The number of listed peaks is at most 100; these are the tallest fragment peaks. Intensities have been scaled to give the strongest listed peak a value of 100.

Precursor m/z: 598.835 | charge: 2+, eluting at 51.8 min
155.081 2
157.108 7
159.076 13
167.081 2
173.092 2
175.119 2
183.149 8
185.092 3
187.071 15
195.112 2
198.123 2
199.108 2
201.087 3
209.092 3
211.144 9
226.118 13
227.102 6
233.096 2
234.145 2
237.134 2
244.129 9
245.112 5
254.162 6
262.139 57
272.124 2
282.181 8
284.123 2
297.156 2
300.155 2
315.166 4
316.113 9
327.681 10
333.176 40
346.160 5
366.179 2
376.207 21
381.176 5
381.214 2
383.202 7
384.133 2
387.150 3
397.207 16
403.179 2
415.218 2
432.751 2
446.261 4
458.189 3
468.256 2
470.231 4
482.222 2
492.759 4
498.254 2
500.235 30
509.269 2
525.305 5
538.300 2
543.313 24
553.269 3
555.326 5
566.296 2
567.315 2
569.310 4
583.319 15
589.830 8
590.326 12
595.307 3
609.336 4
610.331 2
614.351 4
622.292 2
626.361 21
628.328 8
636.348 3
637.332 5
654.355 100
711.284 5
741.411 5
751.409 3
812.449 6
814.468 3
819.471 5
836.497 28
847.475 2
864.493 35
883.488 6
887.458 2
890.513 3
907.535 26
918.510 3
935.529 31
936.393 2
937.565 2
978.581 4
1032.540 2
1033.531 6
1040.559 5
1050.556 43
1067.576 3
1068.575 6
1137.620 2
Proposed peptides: {"RPESLAPLADK": 0.99}
PTMs: none
Molecular formula: C52H89N15O17
Theoretical neutral mass: 1195.6561 Da
Explained intensity: 76%
Backbone bonds with an ion: 10 of 10
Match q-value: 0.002
Source protein: Probable periplasmic serine endoprotease DegP-like (SPO1333, Q5LTS9)
Residues: 28-38
Neutral mass: 1195.655 Da
Cleavage: one end was not made by the enzyme
Residues whose order the peaks leave open: none
Peak annotations: 159.076: internal AD-CO, 183.149: internal PL-CO, 187.071: internal AD, 199.108: internal PE-CO, 209.092: internal PE-H2O, 211.144: internal PL, 227.102: internal PE, 237.134: b2-NH3, 244.129: y2-H2O, 245.112: y2-NH3, 254.162: b2, 262.139: y2, 282.181: internal LAP, 300.155: internal LAD, 315.166: y3-H2O, 327.681: b6++, 333.176: y3, 366.179: b3-NH3, 376.207: b7++, 383.202: b3, 397.207: internal PLAD, 432.751: b8++, 446.261: y4, 470.231: b4, 498.254: internal PESLA, 525.305: y5-H2O, 543.313: y5, 555.326: a5, 566.296: b5-NH3, 583.319: b5, 589.830: precursor-H2O++, 590.326: precursor-NH3++, 595.307: internal PESLAP, 614.351: y6, 626.361: a6, 636.348: b6-H2O, 637.332: b6-NH3, 654.355: b6, 751.409: b7, 814.468: y8, 836.497: a8, 864.493: b8, 907.535: a9, 918.510: b9-NH3, 935.529: b9, 1032.540: b10-H2O, 1033.531: b10-NH3, 1040.559: y10, 1050.556: b10

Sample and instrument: Species listed for the study: Alteromonas macleodii and Ruegeria pomeroyi DSS-3. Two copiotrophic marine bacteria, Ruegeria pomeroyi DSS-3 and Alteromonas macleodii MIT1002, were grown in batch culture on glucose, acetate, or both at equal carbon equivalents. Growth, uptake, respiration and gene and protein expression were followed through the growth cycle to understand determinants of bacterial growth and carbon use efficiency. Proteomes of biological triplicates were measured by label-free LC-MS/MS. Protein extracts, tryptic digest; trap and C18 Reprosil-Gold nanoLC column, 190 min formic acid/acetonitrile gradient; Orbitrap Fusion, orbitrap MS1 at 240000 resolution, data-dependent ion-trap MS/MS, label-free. Experimental condition: strain: DSS-3; material: cells; medium: acetate. Cleavage enzyme: trypsin. For these measurements the instrument was Orbitrap Fusion.